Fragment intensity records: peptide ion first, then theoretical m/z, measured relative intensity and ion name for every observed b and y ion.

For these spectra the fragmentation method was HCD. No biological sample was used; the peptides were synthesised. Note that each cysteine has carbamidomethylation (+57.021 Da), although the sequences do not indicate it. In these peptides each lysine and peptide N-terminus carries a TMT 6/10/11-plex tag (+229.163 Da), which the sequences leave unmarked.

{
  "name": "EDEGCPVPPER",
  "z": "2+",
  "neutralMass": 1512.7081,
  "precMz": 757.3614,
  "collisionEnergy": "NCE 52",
  "peaks": [[175.119, 999, "y1"], [304.162, 50, "y2"], [359.213, 370, "b1"], [401.214, 160, "y3"], [474.240, 999, "b2"], [498.267, 450, "y4"], [597.336, 30, "y5"], [603.282, 430, "b3"], [660.304, 460, "b4"], [694.388, 60, "y6"], [820.334, 280, "b5"], [911.440, 30, "y8"], [917.387, 40, "b6"], [1040.483, 40, "y9"]]
}

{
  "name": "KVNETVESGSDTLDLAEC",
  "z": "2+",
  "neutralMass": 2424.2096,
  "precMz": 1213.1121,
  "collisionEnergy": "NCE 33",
  "peaks": [[179.048, 90, "y1"], [308.091, 40, "y2"], [379.128, 40, "y3"], [492.212, 20, "y4"], [587.428, 60, "b1"], [686.497, 40, "b2"], [701.901, 40, "b9^2+"], [745.417, 50, "b10^2+"], [800.539, 30, "b3"], [802.930, 310, "b11^2+"], [853.454, 200, "b12^2+"], [909.996, 90, "b13^2+"], [929.582, 50, "b4"], [967.510, 999, "b14^2+"], [1024.052, 220, "b15^2+"], [1030.630, 50, "b5"], [1059.570, 120, "b16^2+"], [1124.091, 90, "b17^2+"], [1129.698, 80, "b6"], [1258.741, 90, "b7"], [1345.773, 30, "b8"], [1402.794, 20, "b9"], [1489.826, 10, "b10"], [1604.853, 30, "b11"]]
}

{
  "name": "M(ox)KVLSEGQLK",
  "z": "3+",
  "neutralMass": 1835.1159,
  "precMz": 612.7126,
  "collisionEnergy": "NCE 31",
  "peaks": [[337.724, 20, "y4^2+"], [367.735, 230, "b2^2+"], [376.276, 999, "y1"], [377.206, 110, "b1"], [402.245, 20, "y5^2+"], [417.270, 609, "b3^2+"], [473.812, 919, "b4^2+"], [489.360, 669, "y2"], [517.328, 450, "b5^2+"], [581.849, 819, "b6^2+"], [610.360, 200, "b7^2+"], [617.418, 210, "y3"], [674.440, 869, "y4"], [730.466, 420, "y9^2+"], [803.482, 370, "y5"], [890.514, 719, "y6"], [946.616, 30, "b4"], [1003.599, 320, "y7"], [1102.667, 110, "y8"], [1459.925, 40, "y9"]]
}

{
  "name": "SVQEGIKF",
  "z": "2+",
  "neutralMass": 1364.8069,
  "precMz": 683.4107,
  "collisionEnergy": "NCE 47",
  "peaks": [[317.202, 999, "b1"], [416.271, 450, "b2"], [523.344, 260, "y2"], [544.329, 360, "b3"], [636.428, 50, "y3"], [673.372, 240, "b4"], [693.450, 110, "y4"], [730.393, 300, "b5"], [822.492, 40, "y5"], [843.477, 50, "b6"], [950.551, 10, "y6"], [1049.619, 10, "y7"]]
}